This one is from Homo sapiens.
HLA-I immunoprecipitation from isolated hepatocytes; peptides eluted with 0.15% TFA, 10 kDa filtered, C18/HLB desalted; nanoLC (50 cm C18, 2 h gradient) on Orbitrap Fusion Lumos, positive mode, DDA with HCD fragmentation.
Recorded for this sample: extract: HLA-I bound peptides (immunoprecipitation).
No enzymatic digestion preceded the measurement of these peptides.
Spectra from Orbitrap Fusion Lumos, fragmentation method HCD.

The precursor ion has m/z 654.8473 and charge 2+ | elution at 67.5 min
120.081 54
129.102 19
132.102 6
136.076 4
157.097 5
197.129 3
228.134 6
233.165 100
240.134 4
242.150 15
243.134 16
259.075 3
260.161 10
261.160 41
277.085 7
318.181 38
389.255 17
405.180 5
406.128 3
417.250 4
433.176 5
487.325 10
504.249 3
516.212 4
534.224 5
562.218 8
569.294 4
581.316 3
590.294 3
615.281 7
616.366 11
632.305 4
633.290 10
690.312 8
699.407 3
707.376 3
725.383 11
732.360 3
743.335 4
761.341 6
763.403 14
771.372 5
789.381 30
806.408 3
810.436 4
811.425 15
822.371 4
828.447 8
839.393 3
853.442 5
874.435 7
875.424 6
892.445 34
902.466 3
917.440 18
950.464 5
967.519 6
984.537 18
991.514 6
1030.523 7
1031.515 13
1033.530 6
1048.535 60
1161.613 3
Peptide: FLGVEM[Oxidation]EKVQL
How sure: 99%
Modified residues: oxidation on M6; Chemical formula: C59H97N13O18S; Mass error: +0.4 ppm; Measured neutral mass: 1307.680 Da; Residues whose order the peaks leave open: none
Fragment matches:
120.081: immonium F
129.102: internal-GV-CO
132.102: y1
157.097: internal-GV
228.134: internal-VQ
233.165: a2
242.150: y2-H2O
243.134: y2-NH3
259.075: internal-EM[Oxidation]-H2O
260.161: y2
261.160: b2
277.085: internal-EM[Oxidation]
318.181: b3
389.255: a4
405.180: internal-M[Oxidation]EK
406.128: internal-EM[Oxidation]E
417.250: b4
433.176: internal-GVEM[Oxidation]
487.325: y4
504.249: internal-M[Oxidation]EKV
534.224: internal-EM[Oxidation]EK
581.316: y10++
616.366: y5
699.407: y6-CH4SO
763.403: y6
822.371: b7
828.447: y7-CH4SO
874.435: y7-H2O
875.424: y7-NH3
892.445: y7
950.464: b8
984.537: y9-CH4SO
991.514: y8
1030.523: y9-H2O
1031.515: b9-H2O
1048.535: y9
1161.613: y10